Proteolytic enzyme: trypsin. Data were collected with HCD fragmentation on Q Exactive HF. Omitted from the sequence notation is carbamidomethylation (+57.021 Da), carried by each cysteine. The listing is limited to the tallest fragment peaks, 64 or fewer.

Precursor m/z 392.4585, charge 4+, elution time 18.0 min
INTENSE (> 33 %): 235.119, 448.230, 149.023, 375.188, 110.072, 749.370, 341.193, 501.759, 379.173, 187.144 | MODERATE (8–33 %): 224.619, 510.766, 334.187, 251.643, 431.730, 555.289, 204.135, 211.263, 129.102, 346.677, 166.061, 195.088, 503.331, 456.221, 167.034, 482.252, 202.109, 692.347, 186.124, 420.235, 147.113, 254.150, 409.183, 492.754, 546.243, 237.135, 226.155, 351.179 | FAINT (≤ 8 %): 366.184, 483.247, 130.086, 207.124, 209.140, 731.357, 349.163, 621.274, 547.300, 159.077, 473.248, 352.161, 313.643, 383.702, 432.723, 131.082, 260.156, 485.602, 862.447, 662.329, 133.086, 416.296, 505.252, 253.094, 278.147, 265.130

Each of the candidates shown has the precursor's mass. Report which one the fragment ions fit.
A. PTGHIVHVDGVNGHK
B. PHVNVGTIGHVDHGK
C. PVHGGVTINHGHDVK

B - PHVNVGTIGHVDHGK. Looking at matched b and y ions, we get 2 for A, 19 for B and 10 for C.

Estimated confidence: near certain
Annotated peaks: imm. H at 110.072, y_1-18 at 129.102, y_1-17 at 130.086, internal GT-28 at 131.082, y_1 at 147.113, internal GT at 159.077, y_2-18 at 186.124, internal GH at 195.088, y_2 at 204.135, a_2 at 207.124, internal HV-28 at 209.140, b_4^2 at 224.619, b_2 at 235.119, internal HV at 237.135, internal DH at 253.094, y_5^2 at 278.147, b_3 at 334.187, y_3 at 341.193, y_6^2 at 346.677, internal HVN at 351.179, internal HVD at 352.161, y_7-18^2 at 366.184, y_7^2 at 375.188, internal GHVD at 409.183, a_4 at 420.235, y_8^2 at 431.730, b_4 at 448.230, y_4 at 456.221, y_9-18^2 at 473.248, y_9^2 at 482.252, y_10-18^2 at 501.759, y_10^2 at 510.766, b_5 at 547.300, y_5 at 555.289, y_6 at 692.347, y_7-18 at 731.357, y_7 at 749.370, y_8 at 862.447